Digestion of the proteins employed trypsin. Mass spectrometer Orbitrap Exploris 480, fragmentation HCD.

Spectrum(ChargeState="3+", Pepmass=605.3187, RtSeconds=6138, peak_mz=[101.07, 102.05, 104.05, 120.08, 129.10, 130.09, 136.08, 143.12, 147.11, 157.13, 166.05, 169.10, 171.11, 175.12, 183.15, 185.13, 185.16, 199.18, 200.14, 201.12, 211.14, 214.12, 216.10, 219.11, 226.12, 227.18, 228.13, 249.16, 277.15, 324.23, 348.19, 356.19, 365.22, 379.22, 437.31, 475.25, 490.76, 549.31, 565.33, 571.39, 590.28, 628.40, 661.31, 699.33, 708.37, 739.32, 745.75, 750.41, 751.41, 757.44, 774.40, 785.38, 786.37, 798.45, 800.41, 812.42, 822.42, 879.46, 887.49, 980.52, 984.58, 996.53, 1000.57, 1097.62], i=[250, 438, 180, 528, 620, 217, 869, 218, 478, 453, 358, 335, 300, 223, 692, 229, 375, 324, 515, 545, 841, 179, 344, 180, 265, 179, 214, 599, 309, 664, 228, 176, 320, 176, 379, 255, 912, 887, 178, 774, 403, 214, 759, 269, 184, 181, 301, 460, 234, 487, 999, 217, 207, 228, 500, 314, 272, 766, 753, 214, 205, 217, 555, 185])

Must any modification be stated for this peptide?
No modification to report.

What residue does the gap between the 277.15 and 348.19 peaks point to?
The spacing comes out at 71.04. That corresponds to alanine (A), residue mass 71.04.

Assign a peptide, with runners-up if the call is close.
{"YLAFVNNIENATVFAK": "confident"}

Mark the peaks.
102.05 imm E
120.08 imm F
129.10 y1-H2O+
130.09 y1-NH3+
136.08 imm Y
147.11 y1+
200.14 y2-H2O+
201.12 y2-NH3+
249.16 a2+
277.15 b2+
348.19 b3+
365.22 y3+
565.33 y5+
708.37 b6+
750.41 y7+
822.42 b7+
879.46 y8+